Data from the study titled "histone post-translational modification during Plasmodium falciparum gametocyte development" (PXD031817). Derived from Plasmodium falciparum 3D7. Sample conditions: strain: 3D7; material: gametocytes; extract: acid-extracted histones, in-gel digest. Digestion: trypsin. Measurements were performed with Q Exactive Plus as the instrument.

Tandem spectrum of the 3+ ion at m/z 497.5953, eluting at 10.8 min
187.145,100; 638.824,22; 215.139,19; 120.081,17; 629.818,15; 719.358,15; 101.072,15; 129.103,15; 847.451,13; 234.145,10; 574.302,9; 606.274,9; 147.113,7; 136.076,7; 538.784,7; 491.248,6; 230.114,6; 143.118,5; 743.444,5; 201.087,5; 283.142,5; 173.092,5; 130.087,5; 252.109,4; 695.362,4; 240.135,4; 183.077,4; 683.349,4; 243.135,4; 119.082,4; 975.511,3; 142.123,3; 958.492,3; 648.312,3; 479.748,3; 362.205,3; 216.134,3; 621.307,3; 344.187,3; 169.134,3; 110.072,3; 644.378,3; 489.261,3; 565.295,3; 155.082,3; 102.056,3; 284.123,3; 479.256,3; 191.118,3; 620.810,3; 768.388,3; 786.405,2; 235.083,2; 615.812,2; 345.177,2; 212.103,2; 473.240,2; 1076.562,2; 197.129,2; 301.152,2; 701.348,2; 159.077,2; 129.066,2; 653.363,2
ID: TLEATQKLDEQSK
Confidence in the match: 99%
Other possibilities: none
PTMs: none
Elemental formula: C62H107N17O25
Monoisotopic mass: 1489.7624 Da
Error: +1.1 ppm
Explained intensity: 78%
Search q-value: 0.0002
Source protein: Gamete egress and sporozoite traversal protein, putative (PF3D7_1449000, Q8IKY4)
Position in protein: 178-190
Organism: Plasmodium falciparum
Observed mass: 1489.764 Da
Peak assignments:
| m/z | ion |
|---|---|
| 187.145 | a2 |
| 638.824 | y11^2 |
| 215.139 | b2 |
| 629.818 | y11-H2O^2 |
| 719.358 | y6 |
| 101.072 | immonium Q |
| 129.103 | y1-H2O |
| 847.451 | y7 |
| 234.145 | y2 |
| 574.302 | y10^2 |
| 606.274 | y5 |
| 147.113 | y1 |
| 538.784 | y9^2 |
| 491.248 | y4 |
| 230.114 | int. TQ |
| 201.087 | int. EA |
| 283.142 | int. ATQ-H2O |
| 173.092 | y3-NH3^2 |
| 130.087 | y1-NH3 |
| 695.362 | y12^2 |
| 183.077 | int. EA-H2O |
| 243.135 | int. LE |
| 975.511 | y8 |
| 958.492 | y8-NH3 |
| 479.748 | y8-NH3^2 |
| 362.205 | y3 |
| 216.134 | y2-H2O |
| 621.307 | b11-NH3^2 isotope |
| 565.295 | b10^2 |
| 102.056 | immonium E |
| 479.256 | y8-H2O^2 |
| 620.810 | b11-NH3^2 |
| 345.177 | y3-NH3 |
| 212.103 | int. TQ-H2O |
| 473.240 | y4-H2O |
| 1076.562 | y9 |
| 197.129 | b2-H2O |
| 301.152 | int. ATQ |
| 701.348 | y6-H2O |